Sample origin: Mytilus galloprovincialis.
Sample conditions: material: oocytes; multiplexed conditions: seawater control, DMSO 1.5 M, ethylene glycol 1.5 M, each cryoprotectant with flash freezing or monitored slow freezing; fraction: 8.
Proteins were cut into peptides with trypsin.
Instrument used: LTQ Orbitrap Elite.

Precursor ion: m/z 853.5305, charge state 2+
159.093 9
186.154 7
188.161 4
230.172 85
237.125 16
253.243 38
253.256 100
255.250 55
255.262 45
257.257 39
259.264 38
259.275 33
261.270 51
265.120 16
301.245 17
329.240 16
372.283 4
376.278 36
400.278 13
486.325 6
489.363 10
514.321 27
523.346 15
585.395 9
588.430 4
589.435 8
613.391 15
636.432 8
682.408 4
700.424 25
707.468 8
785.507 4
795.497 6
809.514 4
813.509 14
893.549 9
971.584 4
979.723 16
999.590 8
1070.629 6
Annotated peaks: 159.093 is immonium W, 230.172 is whole tag, 301.245 is a1, 329.240 is b1, 372.283 is a2, 376.278 is y1, 400.278 is b2, 486.325 is a3, 514.321 is b3, 523.346 is y2, 585.395 is a4, 613.391 is b4, 636.432 is y3, 682.408 is b5-18, 700.424 is b5, 707.468 is y4, 785.507 is a6, 795.497 is b6-18, 813.509 is b6, 893.549 is y5, 999.590 is b7, 1070.629 is b8
Matches:
1. [+229.1629]-VANVSLWALFK[+229.1629] [0.99]
Elemental formula: C77[13C]8H134N16[15N]2O18
Monoisotopic mass: 1705.0333 Da
Explained intensity: 41%
Taxon: Mytilus galloprovincialis
Order not fixed by the main ion series: none